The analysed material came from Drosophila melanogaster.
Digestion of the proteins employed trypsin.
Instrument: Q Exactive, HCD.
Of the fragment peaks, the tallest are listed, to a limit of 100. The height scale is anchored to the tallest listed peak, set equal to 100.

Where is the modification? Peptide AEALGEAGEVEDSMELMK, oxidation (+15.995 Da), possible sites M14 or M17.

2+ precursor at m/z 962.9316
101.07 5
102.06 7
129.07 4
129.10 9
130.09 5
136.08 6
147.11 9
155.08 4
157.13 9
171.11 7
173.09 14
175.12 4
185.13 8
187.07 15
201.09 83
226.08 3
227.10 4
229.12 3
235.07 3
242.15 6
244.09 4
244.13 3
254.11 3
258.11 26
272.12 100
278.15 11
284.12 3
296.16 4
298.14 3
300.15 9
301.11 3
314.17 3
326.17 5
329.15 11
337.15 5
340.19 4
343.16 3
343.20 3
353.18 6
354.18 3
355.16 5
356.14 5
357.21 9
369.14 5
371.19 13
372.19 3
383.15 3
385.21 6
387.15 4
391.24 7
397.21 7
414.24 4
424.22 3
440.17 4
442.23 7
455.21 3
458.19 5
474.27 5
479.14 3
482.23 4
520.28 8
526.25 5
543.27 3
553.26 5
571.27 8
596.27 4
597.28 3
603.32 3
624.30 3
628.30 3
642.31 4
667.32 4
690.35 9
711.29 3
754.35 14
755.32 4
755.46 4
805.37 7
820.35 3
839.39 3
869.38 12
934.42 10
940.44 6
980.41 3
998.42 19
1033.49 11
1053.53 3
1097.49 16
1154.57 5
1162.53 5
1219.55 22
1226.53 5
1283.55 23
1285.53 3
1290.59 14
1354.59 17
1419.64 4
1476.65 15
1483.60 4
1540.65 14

It is M14, and not M17, that fits y2 at 278.15, y3 at 391.24 and y4 at 520.28. The modification is placed on M14, which gives AEALGEAGEVEDSM(+15.99)ELMK.

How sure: very high, 99%
Peaks accounted for: {"y1": 147.11, "y2": 278.15, "y3": 391.24, "y4": 520.28, "y5": 667.32, "y6": 754.35, "y7": 869.38, "y8": 998.42, "y9": 1097.49, "y10": 1226.53, "y11": 1283.55, "y12": 1354.59, "y14": 1540.65, "b2": 201.09, "b3": 272.12, "b4": 385.21, "b5": 442.23, "b6": 571.27, "b7": 642.31, "y1-18": 129.10, "y1-17": 130.09, "y5-64": 603.32, "y6-64": 690.35, "y7-64": 805.37, "y8-64": 934.42, "y8-18": 980.41, "y9-64": 1033.49, "y10-64": 1162.53, "y11-64": 1219.55, "y12-64": 1290.59, "y13-64": 1419.64, "y14-64": 1476.65, "b3-18": 254.11, "b5-18": 424.22, "b6-18": 553.26, "b7-18": 624.30, "a2": 173.09, "a3": 244.13, "a4": 357.21, "a5": 414.24, "AG-28 internal": 101.07, "AG internal": 129.07, "AL-28 internal": 157.13, "LG internal": 171.11, "AL internal": 185.13, "GE internal": 187.07, "EV internal": 229.12, "SM(+15.99) internal": 235.07, "ALG internal": 242.15, "GEA internal": 258.11, "EAL-18 internal": 296.16, "LGE internal": 300.15, "EAL internal": 314.17, "EALG internal": 371.19, "EAGE internal": 387.15, "E immonium": 102.06}